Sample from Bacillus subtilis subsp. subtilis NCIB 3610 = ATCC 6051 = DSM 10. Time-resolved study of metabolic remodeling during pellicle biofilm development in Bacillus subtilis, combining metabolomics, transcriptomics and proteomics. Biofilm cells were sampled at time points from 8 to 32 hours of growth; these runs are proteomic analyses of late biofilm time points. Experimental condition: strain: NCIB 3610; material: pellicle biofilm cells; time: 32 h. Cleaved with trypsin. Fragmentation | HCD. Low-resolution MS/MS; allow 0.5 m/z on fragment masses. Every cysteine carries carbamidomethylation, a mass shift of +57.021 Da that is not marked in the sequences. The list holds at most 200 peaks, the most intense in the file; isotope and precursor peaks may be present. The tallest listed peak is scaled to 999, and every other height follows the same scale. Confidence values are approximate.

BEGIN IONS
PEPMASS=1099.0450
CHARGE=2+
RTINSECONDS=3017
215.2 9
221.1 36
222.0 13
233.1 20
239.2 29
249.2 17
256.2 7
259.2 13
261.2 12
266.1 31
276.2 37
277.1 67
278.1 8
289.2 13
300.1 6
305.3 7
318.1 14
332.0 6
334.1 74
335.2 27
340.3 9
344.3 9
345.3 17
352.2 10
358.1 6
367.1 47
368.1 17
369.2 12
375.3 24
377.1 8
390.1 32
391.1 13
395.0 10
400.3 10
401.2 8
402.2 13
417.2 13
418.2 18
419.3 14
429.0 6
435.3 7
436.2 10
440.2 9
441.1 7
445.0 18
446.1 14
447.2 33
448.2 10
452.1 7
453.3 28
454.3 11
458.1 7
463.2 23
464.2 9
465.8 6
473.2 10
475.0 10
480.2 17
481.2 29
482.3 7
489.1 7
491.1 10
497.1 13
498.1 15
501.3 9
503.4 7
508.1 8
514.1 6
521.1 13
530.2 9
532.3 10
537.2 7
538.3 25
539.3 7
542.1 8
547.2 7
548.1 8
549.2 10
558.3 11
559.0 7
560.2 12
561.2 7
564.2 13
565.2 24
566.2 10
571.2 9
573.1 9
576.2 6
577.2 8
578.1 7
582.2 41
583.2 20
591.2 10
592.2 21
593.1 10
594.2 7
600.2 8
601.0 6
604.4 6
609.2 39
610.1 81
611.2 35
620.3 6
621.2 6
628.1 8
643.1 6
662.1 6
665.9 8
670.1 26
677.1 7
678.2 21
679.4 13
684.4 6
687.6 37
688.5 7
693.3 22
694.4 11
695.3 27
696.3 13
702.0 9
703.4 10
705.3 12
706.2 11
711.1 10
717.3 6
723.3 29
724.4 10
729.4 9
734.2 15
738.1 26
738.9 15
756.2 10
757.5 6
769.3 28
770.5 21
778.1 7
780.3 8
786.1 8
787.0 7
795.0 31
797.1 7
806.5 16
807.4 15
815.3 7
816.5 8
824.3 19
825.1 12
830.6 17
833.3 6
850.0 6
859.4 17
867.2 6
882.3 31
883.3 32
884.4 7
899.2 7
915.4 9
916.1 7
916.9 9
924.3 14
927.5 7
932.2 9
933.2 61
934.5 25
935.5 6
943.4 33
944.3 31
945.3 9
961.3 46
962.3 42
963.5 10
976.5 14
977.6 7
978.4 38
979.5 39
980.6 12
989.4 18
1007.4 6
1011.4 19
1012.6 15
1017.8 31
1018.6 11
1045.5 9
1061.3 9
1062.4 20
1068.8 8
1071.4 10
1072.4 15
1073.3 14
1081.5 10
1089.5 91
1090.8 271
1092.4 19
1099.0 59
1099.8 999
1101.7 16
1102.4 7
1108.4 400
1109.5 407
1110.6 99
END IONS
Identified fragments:
276.2: y2 +TR
375.3: y3 +V
538.3: y4 +Y
609.2: y5 +A
769.3: y6 +C
1011.4: y8 +EL
1108.4: y9 +P
687.6: y11^2 +HQ
221.1: b2 +YG
334.1: b3 +L
481.2: b4 +F
610.1: b5 +E
723.3: b6 +I
824.3: b7 +T
961.3: b8 +H
1089.5: b9 +Q
463.2: b4-H2O
705.3: b6-H2O
943.4: b8-H2O
582.2: a5
695.3: a6
933.2: a8
1090.8: parent-NH3^2
464.2: b4-H2O+i
482.3: b4+i
539.3: y4+i
611.2: b5+i
724.4: b6+i
825.1: b7+i
Candidate peptides:
  YGLFEITHQPELCAYVTR, probability 99%
Mods: only the fixed ones; Theoretical neutral mass: 2196.0674 Da; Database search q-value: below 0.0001; Protein match: Uroporphyrinogen decarboxylase (hemE, P32395)